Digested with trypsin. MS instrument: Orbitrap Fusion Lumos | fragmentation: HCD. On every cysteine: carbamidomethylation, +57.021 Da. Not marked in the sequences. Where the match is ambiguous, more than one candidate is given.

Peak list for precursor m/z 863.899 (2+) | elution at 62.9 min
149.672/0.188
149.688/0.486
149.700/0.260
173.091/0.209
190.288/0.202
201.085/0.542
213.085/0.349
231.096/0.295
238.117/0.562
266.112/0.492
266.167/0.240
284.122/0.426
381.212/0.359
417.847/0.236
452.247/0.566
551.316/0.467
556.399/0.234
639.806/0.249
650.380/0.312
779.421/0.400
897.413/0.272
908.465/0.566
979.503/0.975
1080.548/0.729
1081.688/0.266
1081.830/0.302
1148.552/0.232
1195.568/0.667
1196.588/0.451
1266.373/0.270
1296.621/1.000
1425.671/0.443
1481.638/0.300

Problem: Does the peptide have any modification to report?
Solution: Yes. What should be reported: deamidation on Q10.

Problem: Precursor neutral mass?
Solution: Result 1725.783 Da; calc: (m/z − 1.00728) × 2.

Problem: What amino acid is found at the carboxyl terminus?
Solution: Lysine, symbol K.

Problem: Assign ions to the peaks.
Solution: y3 (381.212), y4 (452.247), y5 (551.316), y6 (650.380), y7 (779.421), y8 (908.465), y9 (979.503), y10 (1080.548), y11 (1195.568), y12 (1296.621), y13 (1425.671), b2 (231.096), y12-H2O^2 (639.806), b2-H2O (213.085), b3-H2O (284.122), internal TA (173.091), internal AE (201.085)

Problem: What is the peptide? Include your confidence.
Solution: {"ETAETDTAEQ[Deamidated]VVASFK": "99%"}

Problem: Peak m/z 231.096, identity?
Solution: m/z 231.096 = b2; the first 2 residues (ET), charge 1+.

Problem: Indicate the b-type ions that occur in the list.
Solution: b2.

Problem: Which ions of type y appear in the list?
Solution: y3, y4, y5, y6, y7, y8, y9, y10, y11, y12 and y13.

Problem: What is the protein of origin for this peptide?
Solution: Alpha-actinin-3 (Actn3, O88990), residues 827 to 842.